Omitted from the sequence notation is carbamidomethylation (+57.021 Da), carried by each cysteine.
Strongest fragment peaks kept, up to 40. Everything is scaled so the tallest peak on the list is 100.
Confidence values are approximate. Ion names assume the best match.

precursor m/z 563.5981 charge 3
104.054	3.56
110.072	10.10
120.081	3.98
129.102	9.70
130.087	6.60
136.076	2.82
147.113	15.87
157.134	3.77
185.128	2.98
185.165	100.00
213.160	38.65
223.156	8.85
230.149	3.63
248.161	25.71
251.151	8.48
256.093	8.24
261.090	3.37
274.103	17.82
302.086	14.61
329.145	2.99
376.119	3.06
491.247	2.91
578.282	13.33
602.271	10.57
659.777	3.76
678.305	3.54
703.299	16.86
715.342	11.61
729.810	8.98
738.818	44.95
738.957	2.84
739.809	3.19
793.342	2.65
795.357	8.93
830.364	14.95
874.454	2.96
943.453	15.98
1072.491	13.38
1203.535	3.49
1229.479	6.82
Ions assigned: [(147.113, "y1"), (248.161, "y2"), (491.247, "y4"), (578.282, "y5"), (715.342, "y6"), (830.364, "y7"), (943.453, "y8"), (1072.491, "y9"), (1203.535, "y10"), (602.271, "y10++"), (659.777, "y11++"), (703.299, "y12++"), (738.818, "y13++"), (795.357, "y14++"), (213.160, "b2"), (129.102, "y1-H2O"), (130.087, "y1-NH3"), (230.149, "y2-H2O"), (729.810, "y13-H2O++"), (185.165, "a2"), (157.134, "internal LA-CO"), (185.128, "internal LA"), (256.093, "internal ASD-H2O"), (261.090, "internal ME"), (274.103, "internal ASD"), (376.119, "internal DME"), (104.054, "imm M"), (110.072, "imm H")]
What it could be:
- VLASDMELDHSNETK | 0.99
Modified residues: none | Elemental formula: C69H113N19O28S | Matched intensity: 87% | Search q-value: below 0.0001 | Measured neutral mass: 1687.772 Da | Order taken from the database: N12-E13

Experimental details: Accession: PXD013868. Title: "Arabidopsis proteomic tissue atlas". Sample species: Arabidopsis thaliana. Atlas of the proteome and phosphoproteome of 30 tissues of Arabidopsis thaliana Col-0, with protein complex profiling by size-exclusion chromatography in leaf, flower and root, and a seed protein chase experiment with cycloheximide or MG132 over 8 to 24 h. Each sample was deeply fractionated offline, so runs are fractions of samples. Recorded for this sample: strain: Columbia-0; genotype: wild type. Protease for the digest: trypsin. Spectra were recorded on Q Exactive HF using HCD fragmentation.